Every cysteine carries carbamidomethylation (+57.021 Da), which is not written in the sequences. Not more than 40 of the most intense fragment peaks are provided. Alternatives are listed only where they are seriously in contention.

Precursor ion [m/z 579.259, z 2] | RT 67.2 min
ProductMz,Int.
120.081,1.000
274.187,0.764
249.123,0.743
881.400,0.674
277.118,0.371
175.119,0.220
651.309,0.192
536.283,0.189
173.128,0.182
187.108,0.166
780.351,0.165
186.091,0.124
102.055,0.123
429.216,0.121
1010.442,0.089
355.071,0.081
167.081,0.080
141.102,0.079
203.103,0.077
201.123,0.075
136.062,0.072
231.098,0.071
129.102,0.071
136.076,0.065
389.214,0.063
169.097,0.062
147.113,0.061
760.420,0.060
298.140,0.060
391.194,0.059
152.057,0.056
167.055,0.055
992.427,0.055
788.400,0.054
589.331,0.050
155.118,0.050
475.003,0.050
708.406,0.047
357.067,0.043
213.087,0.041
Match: FETEDFDVR (99%)
Modified residues: none; Molecular formula: C51H72N12O19; Protein match: Catenin alpha-1 (CTNNA1, P35221); Location: 643-651; Protein's organism: Homo sapiens; Observed mass: 1156.503 Da; Order not shown by the fragments: none
Peak identities: immonium E (102.055) | immonium F (120.081) | y1 (175.119) | internal-ET-CO (203.103) | internal-ET-H2O (213.087) | internal-ET (231.098) | a2 (249.123) | y2 (274.187) | b2 (277.118) | y3 (389.214) | y4 (536.283) | y5 (651.309) | y6 (780.351) | y7 (881.400) | y8-H2O (992.427) | y8 (1010.442)

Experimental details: Biological source: Homo sapiens. Experimental condition: method: Q Exactive. The spectra were recorded with HCD fragmentation.